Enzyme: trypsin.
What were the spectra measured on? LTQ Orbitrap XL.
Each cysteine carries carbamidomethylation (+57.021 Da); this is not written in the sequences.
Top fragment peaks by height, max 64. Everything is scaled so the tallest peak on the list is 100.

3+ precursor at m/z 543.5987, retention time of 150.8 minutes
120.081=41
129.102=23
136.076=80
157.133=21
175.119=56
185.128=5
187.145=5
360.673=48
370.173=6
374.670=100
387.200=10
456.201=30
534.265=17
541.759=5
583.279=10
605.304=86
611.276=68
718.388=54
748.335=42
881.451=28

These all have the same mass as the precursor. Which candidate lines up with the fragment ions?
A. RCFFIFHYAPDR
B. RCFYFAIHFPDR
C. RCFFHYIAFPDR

Candidate C. Matched b and y ions stand at 3 for A, 3 for B and 10 for C.

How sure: confident
Peak assignments: F immonium at 120.081; Y immonium at 136.076; int IA-CO at 157.133; y1 at 175.119; int IA at 185.128; y3-NH3 at 370.173; b5++ at 374.670; y3 at 387.200; b6++ at 456.201; y4 at 534.265; a4 at 583.279; y5 at 605.304; b4 at 611.276; y6 at 718.388; b5 at 748.335; y7 at 881.451